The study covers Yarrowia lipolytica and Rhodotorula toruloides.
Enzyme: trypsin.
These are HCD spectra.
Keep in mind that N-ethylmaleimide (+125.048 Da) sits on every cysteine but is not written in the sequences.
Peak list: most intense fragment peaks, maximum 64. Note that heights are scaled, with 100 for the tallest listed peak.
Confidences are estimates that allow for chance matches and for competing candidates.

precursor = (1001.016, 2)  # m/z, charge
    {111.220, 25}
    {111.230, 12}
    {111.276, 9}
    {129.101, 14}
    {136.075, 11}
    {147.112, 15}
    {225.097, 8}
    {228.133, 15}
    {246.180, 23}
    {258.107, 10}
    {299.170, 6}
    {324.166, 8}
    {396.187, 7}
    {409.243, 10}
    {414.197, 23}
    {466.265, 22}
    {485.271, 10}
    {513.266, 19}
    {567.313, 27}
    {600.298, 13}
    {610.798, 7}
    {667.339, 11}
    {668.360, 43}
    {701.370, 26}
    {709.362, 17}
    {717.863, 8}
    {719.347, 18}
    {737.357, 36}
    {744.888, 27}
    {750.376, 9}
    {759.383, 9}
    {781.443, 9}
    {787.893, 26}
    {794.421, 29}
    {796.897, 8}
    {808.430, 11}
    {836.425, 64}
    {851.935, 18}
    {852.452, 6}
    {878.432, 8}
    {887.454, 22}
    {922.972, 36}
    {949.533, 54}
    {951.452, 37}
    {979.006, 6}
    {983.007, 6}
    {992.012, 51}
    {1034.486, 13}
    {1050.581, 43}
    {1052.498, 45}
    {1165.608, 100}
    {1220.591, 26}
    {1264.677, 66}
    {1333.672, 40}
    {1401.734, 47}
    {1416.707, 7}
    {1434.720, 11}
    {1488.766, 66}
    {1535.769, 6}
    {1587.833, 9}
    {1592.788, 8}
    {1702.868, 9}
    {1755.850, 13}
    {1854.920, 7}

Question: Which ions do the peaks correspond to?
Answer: {"y1": 147.112, "y2": 246.180, "y3": 409.243, "y4": 466.265, "y5": 567.313, "y6": 668.360, "y7": 781.443, "y9": 949.533, "y10": 1050.581, "y11": 1165.608, "y12": 1264.677, "y13": 1401.734, "y13^2": 701.370, "y14": 1488.766, "y14^2": 744.888, "y15": 1587.833, "y15^2": 794.421, "y16": 1702.868, "y16^2": 851.935, "y17^2": 887.454, "y18^2": 922.972, "b3": 228.133, "b4": 299.170, "b5": 414.197, "b6": 513.266, "b7": 600.298, "b8": 737.357, "b9": 836.425, "b10": 951.452, "b11": 1052.498, "b13": 1220.591, "b13^2": 610.798, "b14": 1333.672, "b14^2": 667.339, "b15": 1434.720, "b15^2": 717.863, "b16": 1535.769, "b17": 1592.788, "b17^2": 796.897, "b18": 1755.850, "b18^2": 878.432, "b19": 1854.920, "b5-H2O": 396.187, "b8-H2O": 719.347, "b11-H2O": 1034.486, "b15-H2O": 1416.707, "b16-H2O^2": 759.383, "b17-H2O^2": 787.893, "a2": 129.101, "a6": 485.271, "a8": 709.362, "a9": 808.430, "precursor-H2O^2": 992.012, "int(SH)": 225.097, "int(AAD)": 258.107, "int(VSH)": 324.166, "immonium Y": 136.075}

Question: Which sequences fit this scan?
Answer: GVAADVSHVDTPAITTGYVK (prob. 99%)

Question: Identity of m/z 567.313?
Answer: You are looking at y5 at m/z 567.313, which corresponds to the last 5 residues (TGYVK), charge 1+.

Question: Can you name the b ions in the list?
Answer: b3, b4, b5, b6, b7, b8, b9, b10, b11, b13, b14, b15, b16, b17, b18 and b19.